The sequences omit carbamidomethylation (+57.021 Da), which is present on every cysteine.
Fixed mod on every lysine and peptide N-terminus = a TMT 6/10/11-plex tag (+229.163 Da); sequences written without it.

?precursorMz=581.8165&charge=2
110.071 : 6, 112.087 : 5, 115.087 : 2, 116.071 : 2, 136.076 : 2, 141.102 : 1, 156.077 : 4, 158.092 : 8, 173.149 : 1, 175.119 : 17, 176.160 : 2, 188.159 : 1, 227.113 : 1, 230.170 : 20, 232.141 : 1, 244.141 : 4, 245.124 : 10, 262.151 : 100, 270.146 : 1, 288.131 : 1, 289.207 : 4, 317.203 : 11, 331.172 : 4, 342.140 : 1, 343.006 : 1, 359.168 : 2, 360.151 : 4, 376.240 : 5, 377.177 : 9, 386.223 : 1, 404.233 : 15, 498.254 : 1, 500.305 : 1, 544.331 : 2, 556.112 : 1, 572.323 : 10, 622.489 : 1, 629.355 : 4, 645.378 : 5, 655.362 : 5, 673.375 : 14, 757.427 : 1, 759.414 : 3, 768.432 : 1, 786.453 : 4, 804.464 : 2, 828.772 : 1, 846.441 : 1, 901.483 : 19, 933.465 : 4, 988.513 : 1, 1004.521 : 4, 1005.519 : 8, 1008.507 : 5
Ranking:
1. SLQDIDSR, probability 98%
PTMs: only the fixed ones | Error: -0.7 ppm | Cleavages seen: 5 of 7 | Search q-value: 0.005 | Protein: Serine/threonine-protein kinase TBK1 (TBK1, Q9UHD2) | Protein positions: 518-525 | Protein's organism: Homo sapiens | Neutral mass: 1161.618 Da | Order not shown by the fragments: L2-D4
Fragment annotation:
y1: 175.12
y2: 262.15
y3: 377.18
y7: 846.44
b1: 317.20
b4: 673.38
b5: 786.45
b6: 901.48
b7: 988.51
y1-NH3: 158.09
y2-H2O: 244.14
y2-NH3: 245.12
y3-H2O: 359.17
y3-NH3: 360.15
b4-H2O: 655.36
a1: 289.21
a4: 645.38
imm. R-NH3: 112.09
tag ion: 230.17

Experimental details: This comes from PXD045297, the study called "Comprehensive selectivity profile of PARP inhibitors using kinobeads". Sampled organism(s): Homo sapiens. Experimental condition: material: lysate mix of HEK293, K-562, HepG2 cells and placenta; method: kinobeads pull-down, TMT labelled. Enzyme used for proteolysis: trypsin.